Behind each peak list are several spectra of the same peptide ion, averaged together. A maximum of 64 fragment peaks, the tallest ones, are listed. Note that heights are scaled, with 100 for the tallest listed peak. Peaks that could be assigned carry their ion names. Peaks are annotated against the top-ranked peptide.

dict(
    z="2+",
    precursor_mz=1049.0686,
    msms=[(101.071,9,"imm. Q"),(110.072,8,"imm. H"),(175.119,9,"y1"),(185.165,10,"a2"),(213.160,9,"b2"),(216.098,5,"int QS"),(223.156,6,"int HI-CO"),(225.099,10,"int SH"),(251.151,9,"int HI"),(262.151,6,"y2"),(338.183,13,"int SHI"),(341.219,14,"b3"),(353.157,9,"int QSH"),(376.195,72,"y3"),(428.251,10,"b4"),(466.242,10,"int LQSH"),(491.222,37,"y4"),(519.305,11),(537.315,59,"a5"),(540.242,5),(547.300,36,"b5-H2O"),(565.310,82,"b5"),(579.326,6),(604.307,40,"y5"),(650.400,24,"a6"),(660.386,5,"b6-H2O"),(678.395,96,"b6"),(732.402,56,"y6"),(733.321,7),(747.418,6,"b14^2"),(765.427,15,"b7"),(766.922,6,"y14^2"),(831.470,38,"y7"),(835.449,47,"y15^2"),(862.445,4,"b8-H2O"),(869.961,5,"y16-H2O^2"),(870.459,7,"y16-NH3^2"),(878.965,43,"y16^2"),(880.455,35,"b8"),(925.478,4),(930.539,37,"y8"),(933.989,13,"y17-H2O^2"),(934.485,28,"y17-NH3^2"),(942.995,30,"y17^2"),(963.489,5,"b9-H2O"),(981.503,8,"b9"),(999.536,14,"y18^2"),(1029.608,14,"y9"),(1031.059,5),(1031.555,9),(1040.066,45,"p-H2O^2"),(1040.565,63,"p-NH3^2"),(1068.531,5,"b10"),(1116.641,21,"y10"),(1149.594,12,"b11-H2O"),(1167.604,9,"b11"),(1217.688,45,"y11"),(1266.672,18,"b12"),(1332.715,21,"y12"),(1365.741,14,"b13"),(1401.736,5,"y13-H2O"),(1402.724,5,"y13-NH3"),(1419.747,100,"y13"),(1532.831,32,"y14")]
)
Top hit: VLQSHISDTSVVVKLDNSR (99%)
Elemental formula: C89H153N27O31; Matched intensity: 97%; Backbone bonds with an ion: 18 of 18; Protein's organism: Homo sapiens; Order not shown by the fragments: none

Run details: The sample was taken from Homo sapiens. These are HCD spectra.